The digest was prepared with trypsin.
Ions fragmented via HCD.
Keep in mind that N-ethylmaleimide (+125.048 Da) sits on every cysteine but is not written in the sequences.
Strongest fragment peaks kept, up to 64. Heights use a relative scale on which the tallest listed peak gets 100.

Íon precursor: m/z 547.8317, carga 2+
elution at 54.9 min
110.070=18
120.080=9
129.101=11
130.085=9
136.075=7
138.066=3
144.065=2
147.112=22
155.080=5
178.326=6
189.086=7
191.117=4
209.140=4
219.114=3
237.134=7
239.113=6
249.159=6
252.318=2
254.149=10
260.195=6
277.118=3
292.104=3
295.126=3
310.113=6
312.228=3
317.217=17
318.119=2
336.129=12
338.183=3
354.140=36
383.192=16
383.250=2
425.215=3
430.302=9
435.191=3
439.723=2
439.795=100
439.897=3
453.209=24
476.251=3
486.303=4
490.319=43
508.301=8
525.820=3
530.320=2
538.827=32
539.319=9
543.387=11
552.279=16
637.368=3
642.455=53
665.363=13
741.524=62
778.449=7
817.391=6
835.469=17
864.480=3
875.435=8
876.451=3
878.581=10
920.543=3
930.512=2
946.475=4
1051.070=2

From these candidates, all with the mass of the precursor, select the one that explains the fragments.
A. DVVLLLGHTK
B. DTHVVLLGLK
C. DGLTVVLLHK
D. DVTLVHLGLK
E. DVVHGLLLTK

The answer is B, DTHVVLLGLK. b and y ions with a match: 2 for A, 16 for B, 2 for C, 8 for D and 2 for E.

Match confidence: high, 99%
Fragment annotation: y8^2 at 439.795, y7 at 741.524, y6 at 642.455, y9^2 at 490.319, b3 at 354.140, p-18^2 at 538.827, b4 at 453.209, y1 at 147.112, immonium H at 110.070, y3 at 317.217, b8 at 835.469, b5 at 552.279, b6 at 665.363, b3-18 at 336.129, y5 at 543.387, y1-18 at 129.101, y8 at 878.581, y1-17 at 130.085, p-17^2 at 539.319, y4 at 430.302, b7 at 778.449, int(HV) at 237.134, a2 at 189.086, int(TH) at 239.113, y2 at 260.195, int(HV-28) at 209.140, a6 at 637.368, int(THV) at 338.183, int(VVL) at 312.228, a4 at 425.215